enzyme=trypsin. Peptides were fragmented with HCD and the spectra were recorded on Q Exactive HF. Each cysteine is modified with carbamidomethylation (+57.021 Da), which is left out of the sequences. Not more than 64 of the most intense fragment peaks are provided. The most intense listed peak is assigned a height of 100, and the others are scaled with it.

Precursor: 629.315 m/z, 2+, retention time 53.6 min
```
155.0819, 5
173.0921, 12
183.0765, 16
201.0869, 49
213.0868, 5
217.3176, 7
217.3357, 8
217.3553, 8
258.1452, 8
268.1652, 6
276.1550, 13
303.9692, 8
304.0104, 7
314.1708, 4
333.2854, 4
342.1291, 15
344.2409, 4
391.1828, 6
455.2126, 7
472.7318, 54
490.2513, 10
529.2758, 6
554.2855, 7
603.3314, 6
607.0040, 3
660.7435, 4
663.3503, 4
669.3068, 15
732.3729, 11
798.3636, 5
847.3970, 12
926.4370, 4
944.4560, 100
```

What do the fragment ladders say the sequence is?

Precursor (2+) at m/z 629.315: neutral mass 1256.615 Da.

y ladder, starting at 19.018 for water plus a proton, read from the C-terminus:
y2 276.1550: +257.1372 = a mass that would fit E + K, or R + T
y3 391.1828: +115.0278 = D
y4 490.2513: +99.0685 = V
y5 603.3314: +113.0801 = L/I
y6 732.3729: +129.0415 = E
y7 847.3970: +115.0241 = D
y8 944.4560: +97.0590 = P
What remains between the final y ion and the whole peptide (MH+)? 313.17 = an unresolved gap

Stepping through the b ions from the N-terminus, beginning from a proton (1.007):
b2 201.0869: +200.0796 = a mass that would fit A + E
b3 314.1708: +113.0839 = L/I

From these steps alone: <200.0796>LPDELVD<257.1372>. Each L may be isoleucine.

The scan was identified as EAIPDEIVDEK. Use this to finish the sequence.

Gap 200.0796 -> EA (200.080)
Gap 257.1372 -> EK (257.138)
Calculated mass 1256.614 Da; observed 1256.615 Da.

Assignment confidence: 99%
Fragment ions: 944.4560 y8, 472.7318 y8^2, 201.0869 b2, 183.0765 b2-H2O, 669.3068 internal PDEIVD, 342.1291 internal PDE, 276.1550 y2, 173.0921 a2, 847.3970 y7, 732.3729 y6, 490.2513 y4, 258.1452 y2-H2O, 455.2126 internal IPDE, 554.2855 internal PDEIV, 529.2758 y9^2, 391.1828 y3, 603.3314 y5, 213.0868 internal PD, 314.1708 b3, 926.4370 y8-H2O